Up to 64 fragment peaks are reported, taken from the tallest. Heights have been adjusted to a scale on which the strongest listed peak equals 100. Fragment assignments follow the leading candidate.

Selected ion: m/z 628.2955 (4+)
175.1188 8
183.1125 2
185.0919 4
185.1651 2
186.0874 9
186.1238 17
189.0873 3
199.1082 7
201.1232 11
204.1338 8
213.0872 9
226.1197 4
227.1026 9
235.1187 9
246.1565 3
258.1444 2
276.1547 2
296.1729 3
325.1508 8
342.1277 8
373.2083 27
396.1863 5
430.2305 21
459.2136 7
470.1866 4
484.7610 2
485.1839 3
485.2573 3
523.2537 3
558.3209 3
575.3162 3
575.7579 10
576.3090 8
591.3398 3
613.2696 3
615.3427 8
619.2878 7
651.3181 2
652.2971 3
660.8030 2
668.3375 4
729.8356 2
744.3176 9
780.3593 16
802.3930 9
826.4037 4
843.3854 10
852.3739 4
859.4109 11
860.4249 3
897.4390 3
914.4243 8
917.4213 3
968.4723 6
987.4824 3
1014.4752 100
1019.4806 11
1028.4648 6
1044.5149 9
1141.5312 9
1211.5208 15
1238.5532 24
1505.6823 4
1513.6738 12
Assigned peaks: 276.1547 [y2+ +EK]; 373.2083 [y3+ +P]; 558.3209 [y4+ +K(cam)]; 615.3427 [y5+ +G]; 859.4109 [y7+ +DE]; 987.4824 [y8+ +Q]; 1044.5149 [y9+ +G]; 1513.6738 [y13+]; 186.0874 [b2+ +QG]; 258.1444 [y2-H2O+]; 296.1729 [b3-H2O+]; 523.2537 [b5-NH3+]; 651.3181 [b6-H2O+]; 652.2971 [b6-NH3+]; 780.3593 [b7-H2O+]; 852.3739 [b8-NH3+]; 660.8030 [b12-H2O++]; 1505.6823 [b14-H2O+]; 342.1277 [int PDE]; 470.1866 [int PDEQ]; 485.1839 [int PEEE]
Top hit: QGKPEEEAKPDEQGQDEGK(cam)PEK
Match confidence: very low
Other possibilities: QGKPEEEAKPDE(cam)QGQDEGKPEK, very low; QGKPEEEAKPD(cam)EQGQDEGKPEK, very low
Measured neutral mass: 2509.153 Da

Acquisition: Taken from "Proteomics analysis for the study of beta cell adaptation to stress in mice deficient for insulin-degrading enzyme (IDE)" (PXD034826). Sample: Mus musculus. The study asks how deficiency of insulin-degrading enzyme (IDE) affects protein homeostasis and the unfolded protein response in pancreatic beta cells. Islets from three IDE knockout and three wild-type non-obese diabetic (NOD) mice were compared by label-free proteomics, each sample injected three times. Experimental condition: strain: NOD; material: pancreatic islets. Digestion enzyme: trypsin. Recorded on timsTOF. Note that fragments of known charge are reported as if singly charged.